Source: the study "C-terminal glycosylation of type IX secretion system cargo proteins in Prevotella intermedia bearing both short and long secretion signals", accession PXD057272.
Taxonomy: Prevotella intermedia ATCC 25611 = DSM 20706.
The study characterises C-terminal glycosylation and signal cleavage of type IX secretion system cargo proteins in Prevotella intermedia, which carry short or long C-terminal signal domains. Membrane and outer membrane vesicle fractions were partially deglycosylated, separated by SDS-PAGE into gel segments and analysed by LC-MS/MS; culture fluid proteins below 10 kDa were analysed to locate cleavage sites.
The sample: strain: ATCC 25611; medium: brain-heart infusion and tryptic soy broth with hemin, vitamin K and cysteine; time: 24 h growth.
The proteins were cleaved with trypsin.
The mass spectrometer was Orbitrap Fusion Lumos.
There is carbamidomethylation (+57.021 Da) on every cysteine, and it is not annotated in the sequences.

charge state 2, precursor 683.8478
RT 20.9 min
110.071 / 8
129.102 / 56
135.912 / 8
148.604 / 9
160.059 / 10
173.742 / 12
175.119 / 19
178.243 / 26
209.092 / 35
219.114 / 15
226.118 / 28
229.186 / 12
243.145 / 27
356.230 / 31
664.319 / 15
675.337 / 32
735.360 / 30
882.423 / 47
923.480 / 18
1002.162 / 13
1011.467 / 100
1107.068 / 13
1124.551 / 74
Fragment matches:
y1 +R	175.119
y5	664.319
y6 +A	735.360
y7 +F	882.423
y8 +E	1011.467
y9 +L	1124.551
b2 +NK	243.145
b3 +L	356.230
b2-NH3	226.118
prec-NH3^2+	675.337
internal-FA	219.114
Candidate: NKLEFACSNKR [99%]
Modified residues: only the fixed ones; Molecular formula: C57H95N19O18S; Calculated monoisotopic mass: 1365.6823 Da; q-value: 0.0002; Order not shown by the fragments: N1-K2, C7-K10